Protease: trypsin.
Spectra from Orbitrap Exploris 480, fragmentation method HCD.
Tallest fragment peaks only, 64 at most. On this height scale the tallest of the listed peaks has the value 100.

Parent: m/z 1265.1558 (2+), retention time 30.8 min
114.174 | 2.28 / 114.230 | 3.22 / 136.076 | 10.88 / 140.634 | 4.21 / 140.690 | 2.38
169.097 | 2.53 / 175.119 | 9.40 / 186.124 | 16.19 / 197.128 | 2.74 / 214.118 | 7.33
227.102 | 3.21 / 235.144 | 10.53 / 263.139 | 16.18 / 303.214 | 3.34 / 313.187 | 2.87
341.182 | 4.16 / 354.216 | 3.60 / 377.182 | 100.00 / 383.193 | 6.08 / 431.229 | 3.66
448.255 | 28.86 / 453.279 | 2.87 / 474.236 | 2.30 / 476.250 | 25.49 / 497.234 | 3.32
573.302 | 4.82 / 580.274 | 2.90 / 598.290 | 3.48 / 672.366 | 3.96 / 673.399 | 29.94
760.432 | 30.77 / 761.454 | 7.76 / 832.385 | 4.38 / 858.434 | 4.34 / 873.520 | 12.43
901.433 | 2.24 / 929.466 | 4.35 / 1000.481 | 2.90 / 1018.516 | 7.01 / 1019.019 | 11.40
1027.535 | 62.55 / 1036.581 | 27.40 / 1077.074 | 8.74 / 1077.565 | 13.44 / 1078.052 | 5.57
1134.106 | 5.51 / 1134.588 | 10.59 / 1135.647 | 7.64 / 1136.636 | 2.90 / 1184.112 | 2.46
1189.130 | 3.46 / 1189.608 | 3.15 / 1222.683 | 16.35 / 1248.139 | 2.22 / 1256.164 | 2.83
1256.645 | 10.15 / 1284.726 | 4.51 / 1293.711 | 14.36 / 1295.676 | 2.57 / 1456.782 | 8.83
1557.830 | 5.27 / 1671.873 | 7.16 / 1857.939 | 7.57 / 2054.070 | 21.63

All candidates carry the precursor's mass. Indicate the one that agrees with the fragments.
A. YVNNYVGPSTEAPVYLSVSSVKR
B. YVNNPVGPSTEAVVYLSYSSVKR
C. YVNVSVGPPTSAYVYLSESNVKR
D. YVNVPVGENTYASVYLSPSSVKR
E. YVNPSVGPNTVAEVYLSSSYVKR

The answer is D. Compare the matched b and y ions: 6 for A, 6 for B, 9 for C, 23 for D and 7 for E.

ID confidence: very high, 99%
Peak assignments: b(3) = 377.182; y(19)++ = 1027.535; y(7) = 760.432; y(6) = 673.399; a(4) = 448.255; y(9) = 1036.581; b(4) = 476.250; y(19) = 2054.070; y(11) = 1222.683; internal-VN-CO = 186.124; b(2) = 263.139; y(12) = 1293.711; y(8) = 873.520; y(19)-NH3++ = 1019.019; Imm-Y = 136.076; a(2) = 235.144; prec-NH3++ = 1256.645; y(1) = 175.119; y(13) = 1456.782; y(20)++ = 1077.074; y(10) = 1135.647; y(17) = 1857.939; internal-VN = 214.118; y(15) = 1671.873; y(19)-H2O++ = 1018.516; internal-PVGE = 383.193; y(14) = 1557.830; b(5) = 573.302; y(17)++ = 929.466; b(8) = 858.434; b(6) = 672.366; y(2) = 303.214; internal-PVGEN = 497.234; internal-VNV = 313.187; prec-H2O++ = 1256.164; internal-VP = 197.128